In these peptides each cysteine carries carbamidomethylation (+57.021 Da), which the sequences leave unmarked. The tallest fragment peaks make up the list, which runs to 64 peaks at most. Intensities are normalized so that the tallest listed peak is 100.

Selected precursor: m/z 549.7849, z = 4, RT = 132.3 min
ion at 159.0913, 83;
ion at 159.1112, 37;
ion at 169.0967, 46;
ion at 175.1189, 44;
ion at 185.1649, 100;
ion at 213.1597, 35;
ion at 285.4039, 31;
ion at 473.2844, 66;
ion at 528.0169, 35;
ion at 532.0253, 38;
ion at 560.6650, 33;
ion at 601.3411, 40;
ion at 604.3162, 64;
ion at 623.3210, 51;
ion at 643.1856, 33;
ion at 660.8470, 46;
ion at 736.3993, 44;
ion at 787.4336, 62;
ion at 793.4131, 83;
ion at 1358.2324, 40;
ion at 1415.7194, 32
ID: APEAEIGAHLGEVLWQLGQR and a sodium ion in place of a proton (+21.982 Da), position not fixed by the fragments
Match probability: 40%
Neutral mass: 2195.110 Da
Interpreted peaks: 175.1189 y1; 473.2844 y4; 601.3411 y5; 787.4336 y6; 604.3162 y10^2; 660.8470 y11^2; 793.4131 y14^2; 532.0253 y19^4; 169.0967 b2; 185.1649 internal-VL-CO; 213.1597 internal-VL; 159.0913 immonium W

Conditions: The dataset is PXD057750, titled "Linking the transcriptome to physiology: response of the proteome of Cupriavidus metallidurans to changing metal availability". Taxonomy: Cupriavidus metallidurans CH34. Experimental condition: medium: Tris-buffered mineral salt medium with sodium gluconate. Protease used: trypsin. The fragmentation method was HCD, and the measurements were made on Orbitrap Exploris 480.